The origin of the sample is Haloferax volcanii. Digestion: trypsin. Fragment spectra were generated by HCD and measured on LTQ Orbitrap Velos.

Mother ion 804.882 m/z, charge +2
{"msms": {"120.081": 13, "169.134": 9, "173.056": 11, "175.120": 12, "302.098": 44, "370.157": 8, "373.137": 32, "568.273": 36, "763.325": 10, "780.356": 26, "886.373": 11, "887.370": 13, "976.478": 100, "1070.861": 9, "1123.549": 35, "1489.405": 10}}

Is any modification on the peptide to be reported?
No modifications to list.

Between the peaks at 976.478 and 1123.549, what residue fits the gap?
Subtraction gives 147.071, which matches the residue mass of phenylalanine (F) (147.068).

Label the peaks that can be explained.
175.12 [y(1)+ +R] | 568.27 [y(4)+ +TYE] | 780.36 [y(6)+ +PD] | 976.48 [y(8)+ +PV] | 1123.55 [y(9)+ +F] | 173.06 [b(2)+ +DG] | 302.10 [b(3)+ +E] | 373.14 [b(4)+ +A] | 763.33 [y(6)-NH3+] | 120.08 [immonium F]

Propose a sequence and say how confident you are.
DGEALFPVPDTYER
Probability correct: 0.99
Competing matches: nothing close